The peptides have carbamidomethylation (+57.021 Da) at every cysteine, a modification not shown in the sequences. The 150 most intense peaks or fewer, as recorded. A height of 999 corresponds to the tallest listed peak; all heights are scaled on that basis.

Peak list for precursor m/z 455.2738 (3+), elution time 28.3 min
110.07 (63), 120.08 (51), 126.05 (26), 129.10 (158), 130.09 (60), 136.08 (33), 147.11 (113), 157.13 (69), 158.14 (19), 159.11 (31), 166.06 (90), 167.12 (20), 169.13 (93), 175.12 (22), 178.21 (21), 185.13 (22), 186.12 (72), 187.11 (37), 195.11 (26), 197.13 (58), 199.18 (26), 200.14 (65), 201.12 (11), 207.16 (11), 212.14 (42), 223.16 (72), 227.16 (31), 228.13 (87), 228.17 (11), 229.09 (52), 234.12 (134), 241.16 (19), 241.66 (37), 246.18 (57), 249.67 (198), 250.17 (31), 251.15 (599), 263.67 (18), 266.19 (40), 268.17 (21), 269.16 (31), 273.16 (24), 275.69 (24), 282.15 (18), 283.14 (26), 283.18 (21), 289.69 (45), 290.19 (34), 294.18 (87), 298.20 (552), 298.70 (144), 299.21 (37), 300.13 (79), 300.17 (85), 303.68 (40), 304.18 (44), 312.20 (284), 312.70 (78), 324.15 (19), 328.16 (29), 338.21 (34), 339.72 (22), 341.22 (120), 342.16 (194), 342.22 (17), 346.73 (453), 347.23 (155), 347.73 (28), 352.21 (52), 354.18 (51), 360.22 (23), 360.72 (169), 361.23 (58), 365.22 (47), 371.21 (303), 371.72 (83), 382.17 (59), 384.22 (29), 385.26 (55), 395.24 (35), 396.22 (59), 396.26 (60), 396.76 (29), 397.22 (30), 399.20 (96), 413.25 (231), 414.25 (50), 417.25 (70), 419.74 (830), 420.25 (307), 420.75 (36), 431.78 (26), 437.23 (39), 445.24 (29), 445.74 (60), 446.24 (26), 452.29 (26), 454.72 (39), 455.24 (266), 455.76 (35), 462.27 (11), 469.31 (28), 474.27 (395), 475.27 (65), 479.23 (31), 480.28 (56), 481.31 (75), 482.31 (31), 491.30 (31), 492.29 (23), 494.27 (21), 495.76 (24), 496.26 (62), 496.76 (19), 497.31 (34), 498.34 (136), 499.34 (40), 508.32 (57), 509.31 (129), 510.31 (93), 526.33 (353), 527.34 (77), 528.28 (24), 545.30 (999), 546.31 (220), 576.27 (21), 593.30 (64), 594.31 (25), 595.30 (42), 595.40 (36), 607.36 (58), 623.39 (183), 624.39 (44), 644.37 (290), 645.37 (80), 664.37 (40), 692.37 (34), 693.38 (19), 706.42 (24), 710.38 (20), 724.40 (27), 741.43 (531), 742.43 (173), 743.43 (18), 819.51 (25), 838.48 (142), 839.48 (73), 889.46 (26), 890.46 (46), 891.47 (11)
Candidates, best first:
1. GKNLIPPVAGGNVK [99%]
Mods: none
Formula: C61H106N18O17
Precursor mass error: +0.9 ppm
Intensity explained: 61%
Backbone bonds with an ion: 12 of 13
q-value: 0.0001
Measured neutral mass: 1362.800 Da
Fragment annotation: {"545.30": "y(6)", "419.74": "y(9)++", "741.43": "y(8)", "474.27": "y(5)", "526.33": "b(5)", "420.25": "y(9)++ iso1", "371.21": "y(8)++", "644.37": "y(7)", "312.20": "b(6)++", "413.25": "b(4)", "546.31": "y(6) iso1", "623.39": "b(6)", "742.43": "y(8) iso1", "360.72": "b(7)++", "129.10": "y(1)-H2O", "838.48": "y(9)", "498.34": "a(5)", "509.31": "b(5)-NH3", "341.22": "int. NLI", "147.11": "y(1)", "169.13": "int. PV-CO", "228.13": "int. NL", "294.18": "int. PPV", "300.17": "b(3)", "371.72": "y(8)++ iso1", "645.37": "y(7) iso1", "300.13": "int. AGGN", "312.70": "b(6)++ iso1", "527.34": "b(5) iso1", "839.48": "y(9) iso1", "186.12": "b(2)", "417.25": "y(4)", "475.27": "y(5) iso1", "200.14": "int. NL-CO", "496.26": "int. PVAGGN", "130.09": "y(1)-NH3", "396.22": "b(4)-NH3", "197.13": "int. PV", "361.23": "b(7)++ iso1", "508.32": "b(5)-H2O", "246.18": "y(2)", "385.26": "a(4)", "352.21": "b(7)-NH3++", "229.09": "int. GGN", "414.25": "b(4) iso1", "365.22": "int. PPVA", "624.39": "b(6) iso1", "499.34": "a(5) iso1", "303.68": "b(6)-NH3++", "420.75": "y(9)++ iso2", "595.40": "a(6)", "395.24": "b(4)-H2O", "397.22": "b(4)-NH3 iso1", "328.16": "int. GGNV", "469.31": "int. KNLI", "724.40": "y(8)-NH3", "283.14": "b(3)-NH3", "195.11": "int. PP", "819.51": "b(8)", "528.28": "y(6)-NH3", "273.16": "y(6)++", "360.22": "y(3)", "268.17": "int. PVA", "167.12": "int. PP-CO", "743.43": "y(8) iso2", "282.15": "b(3)-H2O", "263.67": "b(5)++", "342.22": "int. NLI iso1", "228.17": "y(2)-H2O"}

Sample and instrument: Sample details: run type: standard; material: synthetic tryptic peptide pool. Measured on Orbitrap Fusion ETD (HCD). The sample consists of synthetic peptides.